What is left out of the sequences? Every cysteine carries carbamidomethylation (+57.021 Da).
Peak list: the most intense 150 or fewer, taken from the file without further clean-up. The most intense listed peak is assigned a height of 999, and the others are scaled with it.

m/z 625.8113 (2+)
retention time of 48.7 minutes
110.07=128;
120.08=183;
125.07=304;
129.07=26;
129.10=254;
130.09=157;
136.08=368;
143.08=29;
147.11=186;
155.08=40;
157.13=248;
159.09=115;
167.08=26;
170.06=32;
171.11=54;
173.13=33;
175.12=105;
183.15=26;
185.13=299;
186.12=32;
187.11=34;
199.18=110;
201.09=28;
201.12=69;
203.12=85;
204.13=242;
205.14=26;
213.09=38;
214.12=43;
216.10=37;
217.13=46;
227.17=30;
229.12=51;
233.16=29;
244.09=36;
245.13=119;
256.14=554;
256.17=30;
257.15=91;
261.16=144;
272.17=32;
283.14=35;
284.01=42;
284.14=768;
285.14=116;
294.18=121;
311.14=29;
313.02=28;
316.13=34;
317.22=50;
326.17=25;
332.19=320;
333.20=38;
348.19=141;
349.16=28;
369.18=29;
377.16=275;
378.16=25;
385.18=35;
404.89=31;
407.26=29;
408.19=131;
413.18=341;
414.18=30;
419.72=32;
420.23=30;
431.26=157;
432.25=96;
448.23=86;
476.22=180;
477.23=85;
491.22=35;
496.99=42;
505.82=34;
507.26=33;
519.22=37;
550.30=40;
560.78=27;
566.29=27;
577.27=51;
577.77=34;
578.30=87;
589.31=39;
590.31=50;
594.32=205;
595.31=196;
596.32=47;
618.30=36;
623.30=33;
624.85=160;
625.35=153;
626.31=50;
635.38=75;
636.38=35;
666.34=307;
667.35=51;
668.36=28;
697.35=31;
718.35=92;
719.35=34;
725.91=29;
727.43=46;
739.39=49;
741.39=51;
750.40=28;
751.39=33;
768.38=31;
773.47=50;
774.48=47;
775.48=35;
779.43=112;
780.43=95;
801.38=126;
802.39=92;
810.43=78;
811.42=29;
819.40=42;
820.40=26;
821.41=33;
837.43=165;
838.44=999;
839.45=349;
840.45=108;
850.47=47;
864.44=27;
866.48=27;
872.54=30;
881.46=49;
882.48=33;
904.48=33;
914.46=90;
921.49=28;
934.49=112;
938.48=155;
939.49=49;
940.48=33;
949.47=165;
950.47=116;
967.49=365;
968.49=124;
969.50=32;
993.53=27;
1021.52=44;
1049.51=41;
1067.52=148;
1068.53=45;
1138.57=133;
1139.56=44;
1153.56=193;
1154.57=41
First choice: PWEPFYVAGGK 0.99
Chemical formula: C62H83N13O15
Theoretical neutral mass: 1249.6132 Da
Matched intensity: 51%
Organism: Homo sapiens
Observed mass: 1249.608 Da
Peaks accounted for: 838.44 y8 | 284.14 b2 | 256.14 a2 | 136.08 Imm-Y | 967.49 y9 | 839.45 y8 13C | 413.18 b3 | 332.19 y4 | 129.10 y1-H2O | 204.13 y2 | 594.32 y6 | 1153.56 y10 | 147.11 y1 | 120.08 Imm-F | 949.47 y9-H2O | 431.26 y5 | 130.09 y1-NH3 | 261.16 y3 | 408.19 internal PFY | 968.49 y9 13C | 245.13 internal PF | 950.47 y9-H2O 13C | 285.14 b2 13C | 159.09 Imm-W | 840.45 y8 13C2 | 257.15 a2 13C | 578.30 internal PFYVA | 171.11 internal VA | 741.39 y7 | 217.13 internal PF-CO | 1154.57 y10 13C | 333.20 y4 13C | 385.18 a3 | 283.14 internal FY-CO | 187.11 y2-NH3 | 316.13 internal WE | 507.26 internal PFYV | 821.41 y8-NH3 | 969.50 y9 13C2 | 419.72 y8++ | 186.12 y2-H2O | 420.23 y8++ 13C | 414.18 b3 13C | 311.14 internal FY | 129.07 internal AG | 205.14 y2 13C

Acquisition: Organism(s): Homo sapiens. Fragmentation type: HCD.